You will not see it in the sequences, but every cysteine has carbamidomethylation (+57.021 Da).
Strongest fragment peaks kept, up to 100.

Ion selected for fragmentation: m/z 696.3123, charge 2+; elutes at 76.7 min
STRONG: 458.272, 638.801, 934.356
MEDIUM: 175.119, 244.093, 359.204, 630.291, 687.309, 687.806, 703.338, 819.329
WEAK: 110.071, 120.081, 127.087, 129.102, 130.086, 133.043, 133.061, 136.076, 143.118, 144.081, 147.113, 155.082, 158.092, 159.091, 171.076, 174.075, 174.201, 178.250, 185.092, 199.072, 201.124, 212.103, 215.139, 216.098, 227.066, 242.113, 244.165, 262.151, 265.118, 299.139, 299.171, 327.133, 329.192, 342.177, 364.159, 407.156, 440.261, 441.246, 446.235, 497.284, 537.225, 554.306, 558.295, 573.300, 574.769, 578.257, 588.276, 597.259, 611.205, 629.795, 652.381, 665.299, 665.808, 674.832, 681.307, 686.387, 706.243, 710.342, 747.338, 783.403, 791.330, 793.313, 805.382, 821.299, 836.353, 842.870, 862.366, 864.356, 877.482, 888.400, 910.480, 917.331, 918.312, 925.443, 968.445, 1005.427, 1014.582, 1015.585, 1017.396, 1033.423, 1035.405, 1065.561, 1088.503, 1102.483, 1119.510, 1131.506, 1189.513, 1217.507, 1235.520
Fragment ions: -
Leading candidate: no confident match
Precursor neutral mass: 1390.610 Da

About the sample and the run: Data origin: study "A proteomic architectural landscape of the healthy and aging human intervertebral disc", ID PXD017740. The analysed material came from Homo sapiens. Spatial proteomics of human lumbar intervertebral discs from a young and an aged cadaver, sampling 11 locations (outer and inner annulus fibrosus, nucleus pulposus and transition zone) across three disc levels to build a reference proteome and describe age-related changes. Digestion enzyme: trypsin. The measurements used Orbitrap Fusion Lumos as the mass spectrometer and HCD for fragmentation.